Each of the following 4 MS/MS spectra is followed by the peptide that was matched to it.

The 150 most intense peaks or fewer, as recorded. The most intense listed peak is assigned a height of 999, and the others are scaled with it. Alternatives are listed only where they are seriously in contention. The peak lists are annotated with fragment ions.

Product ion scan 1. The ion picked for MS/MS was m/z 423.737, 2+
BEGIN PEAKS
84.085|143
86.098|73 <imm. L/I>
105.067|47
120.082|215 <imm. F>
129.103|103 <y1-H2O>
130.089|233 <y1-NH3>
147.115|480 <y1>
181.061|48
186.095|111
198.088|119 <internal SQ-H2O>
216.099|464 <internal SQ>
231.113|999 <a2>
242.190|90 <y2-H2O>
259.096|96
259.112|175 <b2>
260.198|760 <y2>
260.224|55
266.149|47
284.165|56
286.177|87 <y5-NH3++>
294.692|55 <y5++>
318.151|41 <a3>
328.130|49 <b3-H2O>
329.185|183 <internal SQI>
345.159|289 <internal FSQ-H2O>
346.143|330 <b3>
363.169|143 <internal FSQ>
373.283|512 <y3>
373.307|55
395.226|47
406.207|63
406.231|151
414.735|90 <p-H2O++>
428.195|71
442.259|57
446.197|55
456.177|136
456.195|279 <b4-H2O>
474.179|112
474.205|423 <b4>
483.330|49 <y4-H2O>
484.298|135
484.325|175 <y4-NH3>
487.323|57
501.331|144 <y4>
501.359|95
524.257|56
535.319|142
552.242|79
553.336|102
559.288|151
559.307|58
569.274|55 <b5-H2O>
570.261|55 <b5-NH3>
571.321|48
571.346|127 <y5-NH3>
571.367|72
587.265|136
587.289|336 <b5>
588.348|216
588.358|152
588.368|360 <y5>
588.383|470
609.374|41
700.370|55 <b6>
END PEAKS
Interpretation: [Gln->pyro-Glu]-QFSQILK (0.99)
Residues the ladder does not order: Q1-F2

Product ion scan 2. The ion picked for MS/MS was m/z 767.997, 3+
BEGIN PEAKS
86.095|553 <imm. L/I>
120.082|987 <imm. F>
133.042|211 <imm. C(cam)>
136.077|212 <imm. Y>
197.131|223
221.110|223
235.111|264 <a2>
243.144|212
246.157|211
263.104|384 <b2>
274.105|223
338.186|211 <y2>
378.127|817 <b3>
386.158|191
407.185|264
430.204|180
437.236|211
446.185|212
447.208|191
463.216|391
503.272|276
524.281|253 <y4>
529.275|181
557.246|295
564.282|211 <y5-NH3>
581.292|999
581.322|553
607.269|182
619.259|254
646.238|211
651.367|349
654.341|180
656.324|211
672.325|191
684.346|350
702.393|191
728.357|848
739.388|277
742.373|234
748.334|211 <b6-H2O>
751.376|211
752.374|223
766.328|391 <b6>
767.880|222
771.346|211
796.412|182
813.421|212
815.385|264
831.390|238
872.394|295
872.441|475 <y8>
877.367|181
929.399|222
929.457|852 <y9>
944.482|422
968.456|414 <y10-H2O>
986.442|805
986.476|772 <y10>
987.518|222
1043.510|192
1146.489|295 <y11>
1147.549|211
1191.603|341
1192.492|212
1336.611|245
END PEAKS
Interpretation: FDDLQFFENC[Carbamidomethyl]GGGSFGSVYR (0.90)
Residues the ladder does not order: F1-D2, L4-F6, F7-N9, G13-G16, S17-V18, Y19-R20

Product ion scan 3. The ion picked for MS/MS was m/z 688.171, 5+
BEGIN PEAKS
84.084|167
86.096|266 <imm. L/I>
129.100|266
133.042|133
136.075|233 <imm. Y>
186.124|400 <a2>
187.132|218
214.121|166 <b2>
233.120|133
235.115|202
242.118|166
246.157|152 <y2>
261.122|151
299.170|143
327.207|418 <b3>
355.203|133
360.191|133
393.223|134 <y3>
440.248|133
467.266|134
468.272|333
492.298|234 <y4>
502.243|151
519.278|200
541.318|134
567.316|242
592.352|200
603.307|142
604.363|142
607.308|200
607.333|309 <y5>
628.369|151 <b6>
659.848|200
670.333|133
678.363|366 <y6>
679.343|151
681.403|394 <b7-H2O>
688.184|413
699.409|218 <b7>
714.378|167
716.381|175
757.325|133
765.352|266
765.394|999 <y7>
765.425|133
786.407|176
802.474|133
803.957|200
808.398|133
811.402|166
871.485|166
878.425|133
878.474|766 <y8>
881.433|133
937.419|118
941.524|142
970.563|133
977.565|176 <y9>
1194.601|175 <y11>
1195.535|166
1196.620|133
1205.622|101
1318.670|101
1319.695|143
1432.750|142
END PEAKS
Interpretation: NVLITSALPYVNNVPHLGNIIGC[Carbamidomethyl]VLSADVFAR (0.90)
Residues the ladder does not order: N1-V2, I4-S6, L8-I21, G22-C23, A31-R32

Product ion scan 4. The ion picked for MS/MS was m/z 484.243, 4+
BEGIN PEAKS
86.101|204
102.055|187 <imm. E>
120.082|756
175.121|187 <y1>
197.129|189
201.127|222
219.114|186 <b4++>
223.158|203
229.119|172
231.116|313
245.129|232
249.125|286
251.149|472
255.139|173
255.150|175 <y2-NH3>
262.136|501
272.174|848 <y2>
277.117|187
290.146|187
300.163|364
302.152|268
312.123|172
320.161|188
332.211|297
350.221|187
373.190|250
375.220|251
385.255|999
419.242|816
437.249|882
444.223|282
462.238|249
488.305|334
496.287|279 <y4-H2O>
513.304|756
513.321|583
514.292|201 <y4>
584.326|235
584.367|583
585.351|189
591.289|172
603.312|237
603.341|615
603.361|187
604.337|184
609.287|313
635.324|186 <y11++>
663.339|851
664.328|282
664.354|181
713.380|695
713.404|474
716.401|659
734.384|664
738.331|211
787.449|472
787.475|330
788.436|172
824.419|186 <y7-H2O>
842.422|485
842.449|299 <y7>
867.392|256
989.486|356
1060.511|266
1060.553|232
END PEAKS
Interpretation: HEGLDIIENAVDNLEPR (0.90)
Residues the ladder does not order: H1-L4, D5-I6, I7-A10, V11-N13, L14-E15

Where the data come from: The sample analysed here came from Homo sapiens. The digestion used trypsin. The instrument was TripleTOF 5600.